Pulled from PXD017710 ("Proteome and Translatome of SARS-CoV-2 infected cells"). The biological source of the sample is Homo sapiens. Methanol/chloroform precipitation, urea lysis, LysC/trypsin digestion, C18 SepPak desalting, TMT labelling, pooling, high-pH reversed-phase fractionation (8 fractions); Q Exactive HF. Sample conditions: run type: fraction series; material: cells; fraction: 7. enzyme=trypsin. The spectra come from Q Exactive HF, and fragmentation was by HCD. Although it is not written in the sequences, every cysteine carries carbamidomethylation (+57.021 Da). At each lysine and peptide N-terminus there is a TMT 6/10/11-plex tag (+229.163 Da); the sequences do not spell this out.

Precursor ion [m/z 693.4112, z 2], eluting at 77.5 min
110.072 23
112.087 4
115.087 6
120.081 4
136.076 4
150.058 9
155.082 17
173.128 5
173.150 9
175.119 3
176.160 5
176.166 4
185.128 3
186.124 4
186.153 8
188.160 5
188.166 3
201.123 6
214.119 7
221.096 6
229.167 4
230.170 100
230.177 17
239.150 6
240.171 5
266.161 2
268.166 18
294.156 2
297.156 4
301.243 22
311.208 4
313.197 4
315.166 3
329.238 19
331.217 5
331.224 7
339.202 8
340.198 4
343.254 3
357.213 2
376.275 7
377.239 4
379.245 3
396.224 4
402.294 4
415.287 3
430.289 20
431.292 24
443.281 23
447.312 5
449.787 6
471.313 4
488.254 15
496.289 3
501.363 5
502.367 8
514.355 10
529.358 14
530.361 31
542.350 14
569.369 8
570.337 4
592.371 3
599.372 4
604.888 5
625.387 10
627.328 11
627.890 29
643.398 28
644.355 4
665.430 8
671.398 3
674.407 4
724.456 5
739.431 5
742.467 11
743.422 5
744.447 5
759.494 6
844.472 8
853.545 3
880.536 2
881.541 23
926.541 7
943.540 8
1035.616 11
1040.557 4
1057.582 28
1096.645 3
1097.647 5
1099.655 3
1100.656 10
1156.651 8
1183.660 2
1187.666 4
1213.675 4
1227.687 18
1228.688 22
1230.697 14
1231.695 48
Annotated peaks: y1 (150.058), y2 (221.096), y5 (488.254), y6 (644.355), y7 (743.422), y8 (844.472), y9 (943.540), y10 (1057.582), b1 (329.238), b2 (443.281), b3 (542.350), b4 (643.398), b5 (742.467), b6 2+ (449.787), y6-NH3 (627.328), y10-NH3 (1040.557), b4-H2O (625.387), b5-H2O (724.456), b6-NH3 (881.541), b8-NH3 (1035.616), a1 (301.243), a2 (415.287), a3 (514.355), internal PGL (268.166), internal NVT-H2O (297.156), internal NVT (315.166), internal PGLA (339.202), Imm-R-NH3 (112.087), intact tag (230.170)
Putative peptide: VNVTVRPGLAM
Confidence: 99%
Next best: -
Monoisotopic mass: 1384.8063 Da; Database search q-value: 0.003; Cleavage: one end was not made by the enzyme; Residues the ladder does not order: P7-L9